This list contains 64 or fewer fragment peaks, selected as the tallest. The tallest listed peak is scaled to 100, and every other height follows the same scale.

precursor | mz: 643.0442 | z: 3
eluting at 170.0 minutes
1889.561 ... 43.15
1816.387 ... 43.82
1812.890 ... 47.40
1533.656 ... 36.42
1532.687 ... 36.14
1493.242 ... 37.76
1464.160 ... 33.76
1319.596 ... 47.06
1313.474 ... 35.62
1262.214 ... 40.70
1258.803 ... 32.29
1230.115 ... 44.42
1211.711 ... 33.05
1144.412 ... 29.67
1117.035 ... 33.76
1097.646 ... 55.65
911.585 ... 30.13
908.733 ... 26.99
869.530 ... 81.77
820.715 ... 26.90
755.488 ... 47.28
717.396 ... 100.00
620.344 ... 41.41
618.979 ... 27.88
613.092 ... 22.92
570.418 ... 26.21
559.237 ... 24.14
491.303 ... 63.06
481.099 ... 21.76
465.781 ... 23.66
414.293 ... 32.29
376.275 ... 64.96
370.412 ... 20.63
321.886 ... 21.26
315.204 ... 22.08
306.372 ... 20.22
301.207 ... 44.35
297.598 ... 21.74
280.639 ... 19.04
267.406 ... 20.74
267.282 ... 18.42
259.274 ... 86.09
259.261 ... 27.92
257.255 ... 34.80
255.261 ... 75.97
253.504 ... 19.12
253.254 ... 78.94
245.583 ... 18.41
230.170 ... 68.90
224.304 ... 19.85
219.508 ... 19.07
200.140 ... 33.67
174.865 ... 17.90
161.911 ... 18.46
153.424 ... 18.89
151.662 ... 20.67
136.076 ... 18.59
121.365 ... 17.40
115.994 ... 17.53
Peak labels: y(1)+ +K[TMT6plex] 376.275, y(2)+ +D 491.303, y(3)+ +E 620.344, y(4)+ +P 717.396, b(1)+ +[TMT6plex]-A 301.207, b(2)+ +L 414.293, b(5)+ +LDL 755.488, b(6)+ +N 869.530, b(8)+ +ID 1097.646, cleaved tag 230.170
Call: [TMT6plex]-ALLDLNIDLPEDK[TMT6plex]
Estimated confidence: 99%
Runners-up: none
Formula: C81[13C]8H149N17[15N]2O27 | Theoretical neutral mass: 1926.1079 Da | Mass error: +1.5 ppm | Matched intensity: 28% | Bond coverage: 9 of 12 | Precursor neutral mass: 1926.111 Da

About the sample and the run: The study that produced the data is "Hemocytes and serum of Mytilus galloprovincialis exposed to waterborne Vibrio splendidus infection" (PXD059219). The sample was sourced from Mytilus galloprovincialis. Hemolymph pools centrifuged into hemocytes and serum; urea/thiourea/CHAPS lysis, acetone precipitation, TCEP/IAA, trypsin digestion; TMT-10plex labelling (5 control, 5 infected), high-pH reversed-phase fractionation into 8 fractions; nanoLC-MS/MS on LTQ-Orbitrap Elite. Recorded for this sample: run type: fraction series; material: hemocytes; tmt mix: 5 control and 5 Vibrio splendidus infected pools; fraction: high pH fraction 5. enzyme=trypsin. The spectra were recorded on LTQ Orbitrap Elite.